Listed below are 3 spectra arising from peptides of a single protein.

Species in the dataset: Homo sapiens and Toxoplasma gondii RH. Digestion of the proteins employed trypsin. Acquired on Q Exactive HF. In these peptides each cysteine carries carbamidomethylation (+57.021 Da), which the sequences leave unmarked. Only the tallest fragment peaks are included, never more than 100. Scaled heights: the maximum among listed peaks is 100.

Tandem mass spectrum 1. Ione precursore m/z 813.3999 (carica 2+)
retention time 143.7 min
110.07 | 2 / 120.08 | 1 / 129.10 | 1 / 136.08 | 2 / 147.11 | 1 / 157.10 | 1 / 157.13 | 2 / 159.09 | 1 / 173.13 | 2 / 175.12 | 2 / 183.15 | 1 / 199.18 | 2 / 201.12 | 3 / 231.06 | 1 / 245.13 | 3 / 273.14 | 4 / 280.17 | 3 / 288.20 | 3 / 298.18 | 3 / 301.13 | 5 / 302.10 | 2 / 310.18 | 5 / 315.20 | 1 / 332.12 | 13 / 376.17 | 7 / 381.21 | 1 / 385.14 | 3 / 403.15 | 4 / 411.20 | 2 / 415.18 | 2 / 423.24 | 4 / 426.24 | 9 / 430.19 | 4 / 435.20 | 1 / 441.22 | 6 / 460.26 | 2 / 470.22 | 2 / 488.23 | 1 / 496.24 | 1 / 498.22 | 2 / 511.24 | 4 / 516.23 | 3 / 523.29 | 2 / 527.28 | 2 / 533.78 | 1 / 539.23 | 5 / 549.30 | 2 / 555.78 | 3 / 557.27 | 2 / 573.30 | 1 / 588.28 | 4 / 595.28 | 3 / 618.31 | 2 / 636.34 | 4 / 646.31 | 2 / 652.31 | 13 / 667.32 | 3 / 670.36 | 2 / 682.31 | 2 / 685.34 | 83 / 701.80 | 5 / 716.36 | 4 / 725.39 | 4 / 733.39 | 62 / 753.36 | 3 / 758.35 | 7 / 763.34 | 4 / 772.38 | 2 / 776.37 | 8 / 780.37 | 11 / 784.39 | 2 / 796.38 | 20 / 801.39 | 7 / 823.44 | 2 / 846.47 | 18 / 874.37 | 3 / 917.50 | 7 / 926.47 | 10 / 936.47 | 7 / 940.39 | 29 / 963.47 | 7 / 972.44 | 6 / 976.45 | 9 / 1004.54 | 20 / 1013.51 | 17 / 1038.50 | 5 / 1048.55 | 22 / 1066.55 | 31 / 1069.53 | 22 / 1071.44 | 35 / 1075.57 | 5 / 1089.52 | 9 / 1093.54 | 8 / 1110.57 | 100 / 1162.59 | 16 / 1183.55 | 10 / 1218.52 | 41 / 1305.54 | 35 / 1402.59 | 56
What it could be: {"LADDTPSLQPFMYK": "firm, 99%"}
Interpreted peaks:
147.11 → y1
310.18 → y2
441.22 → y3
588.28 → y4
685.34 → y5
926.47 → y7
1013.51 → y8
1110.57 → y9
555.78 → y9^2
415.18 → b4
516.23 → b5
1038.50 → b10
129.10 → y1-H2O
796.38 → y6-NH3
1093.54 → y9-NH3
498.22 → b5-H2O
682.31 → b7-H2O
157.13 → a2
488.23 → a5
280.17 → internal PSL-H2O
298.18 → internal PSL
302.10 → internal ADD
376.17 → internal PFM
403.15 → internal ADDT
426.24 → internal PSLQ
523.29 → internal PSLQP
539.23 → internal PFMY
670.36 → internal PSLQPF
120.08 → immonium F
136.08 → immonium Y

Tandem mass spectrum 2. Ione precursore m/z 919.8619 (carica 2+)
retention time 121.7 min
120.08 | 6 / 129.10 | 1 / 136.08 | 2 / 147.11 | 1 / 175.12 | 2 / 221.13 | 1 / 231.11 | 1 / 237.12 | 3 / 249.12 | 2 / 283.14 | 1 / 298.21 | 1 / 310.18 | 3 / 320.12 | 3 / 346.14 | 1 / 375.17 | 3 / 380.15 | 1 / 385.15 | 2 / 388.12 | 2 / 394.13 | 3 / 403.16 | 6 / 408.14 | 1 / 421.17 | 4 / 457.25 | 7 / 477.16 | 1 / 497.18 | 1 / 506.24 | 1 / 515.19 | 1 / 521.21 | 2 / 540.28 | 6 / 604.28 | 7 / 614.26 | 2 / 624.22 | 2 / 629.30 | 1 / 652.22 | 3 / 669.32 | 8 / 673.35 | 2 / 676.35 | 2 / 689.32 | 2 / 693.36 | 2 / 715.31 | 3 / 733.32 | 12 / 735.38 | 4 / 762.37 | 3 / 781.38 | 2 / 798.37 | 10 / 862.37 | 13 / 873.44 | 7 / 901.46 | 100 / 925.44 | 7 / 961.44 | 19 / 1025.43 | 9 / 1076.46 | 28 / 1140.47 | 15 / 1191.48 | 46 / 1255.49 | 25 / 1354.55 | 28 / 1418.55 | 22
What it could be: {"GDFTYDDYEEM[Oxidation]FYK": "firm, 99%"}
Interpreted peaks:
147.11 → y1
310.18 → y2
457.25 → y3
604.28 → y4
733.32 → y5
862.37 → y6
1025.43 → y7
1140.47 → y8
1255.49 → y9
1418.55 → y10
320.12 → b3
421.17 → b4
129.10 → y1-H2O
540.28 → y4-CH4SO
669.32 → y5-CH4SO
715.31 → y5-H2O
798.37 → y6-CH4SO
961.44 → y7-CH4SO
1076.46 → y8-CH4SO
1191.48 → y9-CH4SO
1354.55 → y10-CH4SO
403.16 → b4-H2O
380.15 → internal TYD
394.13 → internal YDD
408.14 → internal DYE
120.08 → immonium F
136.08 → immonium Y

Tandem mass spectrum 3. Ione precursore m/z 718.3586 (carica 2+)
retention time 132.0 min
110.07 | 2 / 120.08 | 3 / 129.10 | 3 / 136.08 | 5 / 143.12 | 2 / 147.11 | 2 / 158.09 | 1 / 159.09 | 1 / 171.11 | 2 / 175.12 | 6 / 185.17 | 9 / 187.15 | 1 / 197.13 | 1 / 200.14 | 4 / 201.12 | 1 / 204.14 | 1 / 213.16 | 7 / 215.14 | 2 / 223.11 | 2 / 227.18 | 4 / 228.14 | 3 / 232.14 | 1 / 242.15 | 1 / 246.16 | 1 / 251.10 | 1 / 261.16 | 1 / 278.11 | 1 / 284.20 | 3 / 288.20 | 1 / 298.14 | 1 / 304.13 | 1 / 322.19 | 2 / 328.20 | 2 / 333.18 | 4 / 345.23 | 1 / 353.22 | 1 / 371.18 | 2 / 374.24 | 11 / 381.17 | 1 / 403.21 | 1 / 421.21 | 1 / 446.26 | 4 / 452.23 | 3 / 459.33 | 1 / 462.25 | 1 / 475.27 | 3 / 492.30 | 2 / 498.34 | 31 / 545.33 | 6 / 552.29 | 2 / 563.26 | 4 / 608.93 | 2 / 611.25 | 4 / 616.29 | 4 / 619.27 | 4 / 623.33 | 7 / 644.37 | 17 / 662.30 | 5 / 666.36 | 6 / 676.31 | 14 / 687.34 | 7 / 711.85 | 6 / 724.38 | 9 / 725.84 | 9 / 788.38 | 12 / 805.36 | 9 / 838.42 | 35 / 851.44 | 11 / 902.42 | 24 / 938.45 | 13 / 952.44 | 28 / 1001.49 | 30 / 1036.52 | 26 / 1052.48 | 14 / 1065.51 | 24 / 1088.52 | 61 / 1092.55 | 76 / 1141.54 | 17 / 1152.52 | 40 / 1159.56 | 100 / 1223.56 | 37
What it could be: {"VLASYNTAM[Oxidation]FFR": "firm, 99%"}
Interpreted peaks:
175.12 → y1
322.19 → y2
616.29 → y4
788.38 → y6
902.42 → y7
1152.52 → y9
1223.56 → y10
213.16 → b2
284.20 → b3
158.09 → y1-NH3
452.23 → y3-NH3
552.29 → y4-CH4SO
623.33 → y5-CH4SO
724.38 → y6-CH4SO
838.42 → y7-CH4SO
1001.49 → y8-CH4SO
1088.52 → y9-CH4SO
1159.56 → y10-CH4SO
353.22 → b4-H2O
185.17 → a2
120.08 → immonium F
136.08 → immonium Y
Apparently also in the isolation window: NLIGPSNASSFLGR/2 at m/z 716.88, with b2 228.14, y2 232.14, y3 345.23, y4 492.30, y6 666.36, y8 851.44, y11 1092.55

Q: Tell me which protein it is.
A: Putative transmembrane protein (BN1205_025590, B6KJ93, Toxoplasma gondii).

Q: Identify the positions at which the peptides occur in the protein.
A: LADDTPSLQPFMYK (176-189), GDFTYDDYEEMFYK (193-206), VLASYNTAMFFR (247-258).

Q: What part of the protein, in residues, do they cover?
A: Residue count: 40 covered of 307 total (13%).